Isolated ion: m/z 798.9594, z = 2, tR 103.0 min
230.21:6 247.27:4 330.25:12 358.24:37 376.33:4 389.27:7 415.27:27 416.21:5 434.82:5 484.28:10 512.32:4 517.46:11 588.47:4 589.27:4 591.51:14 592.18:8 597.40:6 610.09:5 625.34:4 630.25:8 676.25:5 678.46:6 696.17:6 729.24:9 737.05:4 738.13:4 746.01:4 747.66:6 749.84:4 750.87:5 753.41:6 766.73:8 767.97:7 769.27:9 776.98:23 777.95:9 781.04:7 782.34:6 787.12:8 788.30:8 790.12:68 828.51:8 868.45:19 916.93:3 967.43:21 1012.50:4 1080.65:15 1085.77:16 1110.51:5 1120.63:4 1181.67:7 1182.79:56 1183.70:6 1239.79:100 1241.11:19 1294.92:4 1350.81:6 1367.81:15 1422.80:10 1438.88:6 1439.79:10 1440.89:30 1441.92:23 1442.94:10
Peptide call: (tmt)-QGPPC(cam)VVLTLGAR [0.99]
Modified residues: a TMT 6/10/11-plex tag on the N-terminus and carbamidomethylation on C5; Elemental formula: C67[13C]4H122N19[15N]O19S; Calculated monoisotopic mass: 1595.9020 Da; Precursor mass error: +1.4 ppm; Backbone bonds with an ion: 10 of 12; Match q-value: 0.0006; Source protein: Ribokinase (PAPYR_3661, A0ABQ8URC1); Protein's organism: Paratrimastix pyriformis; Neutral mass: 1595.904 Da
Matched peaks: 330.25 a_1, 358.24 b_1, 415.27 b_2, 484.28 a_3, 512.32 b_3, 517.46 y_5, 591.51 b_4-H2O, 630.25 y_6, 729.24 y_7, 769.27 b_5, 790.12 precursor-H2O^2, 828.51 y_8, 868.45 b_6, 967.43 b_7, 1080.65 b_8, 1085.77 y_10, 1181.67 b_9, 1182.79 y_11, 1183.70 y_11 13C, 1239.79 y_12, 1294.92 b_10, 1422.80 b_12

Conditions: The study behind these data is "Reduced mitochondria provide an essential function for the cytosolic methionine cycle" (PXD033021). Material from Paratrimastix pyriformis was analysed. The digesting enzyme was trypsin. The instrument in this experiment was Orbitrap Fusion; ions were fragmented by CID. Low-resolution MS/MS; allow 0.5 m/z on fragment masses.